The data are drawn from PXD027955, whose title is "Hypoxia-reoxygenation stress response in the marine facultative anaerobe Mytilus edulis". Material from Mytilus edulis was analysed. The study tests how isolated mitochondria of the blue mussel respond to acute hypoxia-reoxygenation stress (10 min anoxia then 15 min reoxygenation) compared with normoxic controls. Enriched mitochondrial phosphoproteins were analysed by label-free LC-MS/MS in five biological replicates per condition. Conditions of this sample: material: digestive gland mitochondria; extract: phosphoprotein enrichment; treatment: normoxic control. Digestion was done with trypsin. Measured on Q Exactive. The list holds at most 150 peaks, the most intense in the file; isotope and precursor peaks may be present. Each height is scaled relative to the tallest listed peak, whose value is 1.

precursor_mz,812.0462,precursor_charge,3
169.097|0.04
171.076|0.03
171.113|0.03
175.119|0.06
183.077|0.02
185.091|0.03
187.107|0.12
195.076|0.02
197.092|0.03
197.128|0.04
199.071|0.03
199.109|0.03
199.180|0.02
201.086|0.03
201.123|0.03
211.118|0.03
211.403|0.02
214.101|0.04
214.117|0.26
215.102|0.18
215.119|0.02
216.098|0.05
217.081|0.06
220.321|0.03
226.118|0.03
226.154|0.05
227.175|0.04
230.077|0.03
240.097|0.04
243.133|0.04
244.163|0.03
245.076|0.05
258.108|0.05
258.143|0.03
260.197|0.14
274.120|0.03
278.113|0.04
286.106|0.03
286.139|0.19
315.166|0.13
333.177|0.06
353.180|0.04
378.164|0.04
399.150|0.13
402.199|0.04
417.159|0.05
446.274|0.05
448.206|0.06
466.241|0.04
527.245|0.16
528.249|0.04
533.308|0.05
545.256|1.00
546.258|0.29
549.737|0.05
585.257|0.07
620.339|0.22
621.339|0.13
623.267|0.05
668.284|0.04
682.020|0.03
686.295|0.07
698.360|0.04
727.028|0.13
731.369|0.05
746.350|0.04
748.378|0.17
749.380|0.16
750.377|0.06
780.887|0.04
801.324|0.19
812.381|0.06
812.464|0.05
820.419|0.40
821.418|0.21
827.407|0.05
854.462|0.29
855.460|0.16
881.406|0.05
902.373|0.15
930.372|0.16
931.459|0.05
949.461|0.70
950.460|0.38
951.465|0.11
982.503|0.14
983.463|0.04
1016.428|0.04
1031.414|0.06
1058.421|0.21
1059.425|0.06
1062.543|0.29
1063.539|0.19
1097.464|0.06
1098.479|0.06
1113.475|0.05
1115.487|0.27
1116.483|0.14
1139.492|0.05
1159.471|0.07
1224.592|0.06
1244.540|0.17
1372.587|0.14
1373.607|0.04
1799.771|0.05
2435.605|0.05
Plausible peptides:
1. VNTPKDEDTDEQIEAESSWLK (prob. 0.99)
Modified residues: none | Theoretical neutral mass: 2433.1183 Da | Precursor mass error: -0.6 ppm | Share of listed intensity explained: 39% | Bond coverage: 10 of 20 | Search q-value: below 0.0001 | From protein: VWFA domain-containing protein (MEDL_41568, A0A8S3T3Z8) | Species: Mytilus edulis | Precursor neutral mass: 2433.117 Da
Peak identities:
260.197,y2
446.274,y3
533.308,y4
620.339,y5
820.419,y7
949.461,y8
1062.543,y9
214.117,b2
315.166,b3
1115.487,b10
1372.587,b12
731.369,y6-H2O
402.199,y7-NH3²⁺
931.459,y8-H2O
197.092,b2-NH3
881.406,b8-H2O
1097.464,b10-H2O
549.737,b10-NH3²⁺
417.159,int(EAES)
686.295,int(PKDEDT)
215.119,b2 isotope
621.339,y5 isotope
821.418,y7 isotope
950.460,y8 isotope
951.465,y8 2nd isotope
1063.539,y9 isotope
1116.483,b10 isotope